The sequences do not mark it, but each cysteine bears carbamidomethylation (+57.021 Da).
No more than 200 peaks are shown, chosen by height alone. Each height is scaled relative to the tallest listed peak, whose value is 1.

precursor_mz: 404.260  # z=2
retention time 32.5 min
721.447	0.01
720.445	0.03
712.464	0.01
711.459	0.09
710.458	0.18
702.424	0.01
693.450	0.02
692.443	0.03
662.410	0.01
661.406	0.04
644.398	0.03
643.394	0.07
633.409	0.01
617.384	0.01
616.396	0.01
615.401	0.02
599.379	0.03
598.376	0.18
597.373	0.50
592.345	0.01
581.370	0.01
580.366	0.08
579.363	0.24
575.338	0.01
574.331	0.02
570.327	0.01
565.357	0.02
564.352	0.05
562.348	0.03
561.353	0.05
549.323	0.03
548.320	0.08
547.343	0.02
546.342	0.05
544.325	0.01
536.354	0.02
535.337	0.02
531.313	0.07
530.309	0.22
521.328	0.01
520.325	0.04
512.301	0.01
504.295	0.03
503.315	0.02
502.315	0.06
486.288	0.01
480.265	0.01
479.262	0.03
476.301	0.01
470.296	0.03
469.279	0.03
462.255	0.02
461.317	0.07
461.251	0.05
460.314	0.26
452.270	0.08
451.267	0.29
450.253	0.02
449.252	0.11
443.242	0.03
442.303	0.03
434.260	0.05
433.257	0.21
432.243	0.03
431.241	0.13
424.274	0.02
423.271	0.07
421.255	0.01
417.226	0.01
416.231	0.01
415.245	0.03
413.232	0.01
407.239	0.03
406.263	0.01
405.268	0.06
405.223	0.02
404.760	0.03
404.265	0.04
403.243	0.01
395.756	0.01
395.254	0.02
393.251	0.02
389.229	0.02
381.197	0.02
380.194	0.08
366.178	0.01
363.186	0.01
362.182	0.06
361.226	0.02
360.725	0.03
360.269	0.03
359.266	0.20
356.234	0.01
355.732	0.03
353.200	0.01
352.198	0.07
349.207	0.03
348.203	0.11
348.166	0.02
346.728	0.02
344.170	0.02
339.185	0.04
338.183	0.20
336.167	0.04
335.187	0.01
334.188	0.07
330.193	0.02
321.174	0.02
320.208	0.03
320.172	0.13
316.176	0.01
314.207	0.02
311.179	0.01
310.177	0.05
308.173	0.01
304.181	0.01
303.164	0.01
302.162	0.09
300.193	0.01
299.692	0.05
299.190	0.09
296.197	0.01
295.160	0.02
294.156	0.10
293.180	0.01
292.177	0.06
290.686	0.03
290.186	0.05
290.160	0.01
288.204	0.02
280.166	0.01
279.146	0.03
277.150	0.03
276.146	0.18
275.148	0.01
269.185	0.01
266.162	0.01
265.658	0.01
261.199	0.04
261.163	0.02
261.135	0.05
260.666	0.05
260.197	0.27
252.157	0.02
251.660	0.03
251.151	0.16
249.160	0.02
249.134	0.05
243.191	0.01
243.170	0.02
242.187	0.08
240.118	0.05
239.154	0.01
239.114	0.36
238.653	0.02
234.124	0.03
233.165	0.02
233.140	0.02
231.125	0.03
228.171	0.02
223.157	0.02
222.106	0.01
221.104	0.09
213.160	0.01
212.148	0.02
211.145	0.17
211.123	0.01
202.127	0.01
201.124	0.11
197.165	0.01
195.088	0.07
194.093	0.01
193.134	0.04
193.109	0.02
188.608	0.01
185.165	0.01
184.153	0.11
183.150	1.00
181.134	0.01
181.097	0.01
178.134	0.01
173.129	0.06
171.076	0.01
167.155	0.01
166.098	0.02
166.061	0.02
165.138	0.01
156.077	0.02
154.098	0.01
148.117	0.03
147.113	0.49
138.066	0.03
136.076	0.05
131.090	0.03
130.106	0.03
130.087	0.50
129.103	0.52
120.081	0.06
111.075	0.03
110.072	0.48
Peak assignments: 110.07 -> H immonium, 111.08 -> H immonium isotope, 129.10 -> y1-H2O, 130.09 -> y1-NH3, 130.11 -> y1-H2O isotope, 131.09 -> y1-NH3 isotope, 147.11 -> y1, 148.12 -> y1 isotope, 173.13 -> TV-CO internal, 183.15 -> a2, 184.15 -> a2 isotope, 185.17 -> VL-CO internal, 193.13 -> b2-H2O, 201.12 -> TV internal, 202.13 -> TV internal isotope, 211.15 -> b2, 212.15 -> b2 isotope, 213.16 -> VL internal, 221.10 -> HT-H2O internal, 222.11 -> HT-H2O internal isotope, 223.16 -> LH-CO internal, 239.11 -> HT internal, 240.12 -> HT internal isotope, 242.19 -> y2-H2O, 243.17 -> y2-NH3, 243.19 -> y2-H2O isotope, 251.15 -> LH internal, 260.20 -> y2, 265.66 -> b5-H2O++, 290.19 -> y5-H2O++, 290.69 -> y5-H2O++ isotope, 296.20 -> TVL-H2O internal, 299.19 -> y5++, 299.69 -> y5++ isotope, 300.19 -> y5++ 2nd isotope, 314.21 -> TVL internal, 320.17 -> HTV-H2O internal, 320.21 -> a3, 321.17 -> HTV-H2O internal isotope, 330.19 -> b3-H2O, 334.19 -> LHT-H2O internal, 338.18 -> HTV internal, 339.19 -> HTV internal isotope, 346.73 -> y6-H2O++, 348.20 -> b3, 349.21 -> b3 isotope, 352.20 -> LHT internal, 353.20 -> LHT internal isotope, 355.73 -> y6++, 356.23 -> y6++ isotope, 359.27 -> y3, 360.27 -> y3 isotope, 395.25 -> parent-H2O++, 395.76 -> parent-H2O++ isotope, 421.26 -> a4, 431.24 -> b4-H2O, 432.24 -> b4-H2O isotope, 442.30 -> y4-H2O, 449.25 -> b4, 450.25 -> b4 isotope, 451.27 -> LHTV internal, 452.27 -> LHTV internal isotope, 460.31 -> y4, 461.32 -> y4 isotope, 520.33 -> a5, 521.33 -> a5 isotope, 530.31 -> b5-H2O, 531.31 -> b5-H2O isotope, 548.32 -> b5, 549.32 -> b5 isotope, 579.36 -> y5-H2O, 580.37 -> y5-H2O isotope, 581.37 -> y5-H2O 2nd isotope, 597.37 -> y5, 598.38 -> y5 isotope, 599.38 -> y5 2nd isotope, 633.41 -> a6, 643.39 -> b6-H2O, 644.40 -> b6-H2O isotope, 661.41 -> b6, 662.41 -> b6 isotope, 692.44 -> y6-H2O, 693.45 -> y6-H2O isotope, 710.46 -> y6, 711.46 -> y6 isotope, 712.46 -> y6 2nd isotope
Peptide: PLHTVLK
Certainty: high, 99%
Mods: none
Molecular formula: C38H66N10O9
Calculated monoisotopic mass: 806.5014 Da
Matched intensity: 74%
Neutral mass: 806.505 Da
Order not fixed by the main ion series: none

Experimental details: The material is from Homo sapiens. Precursor fragmentation: HCD.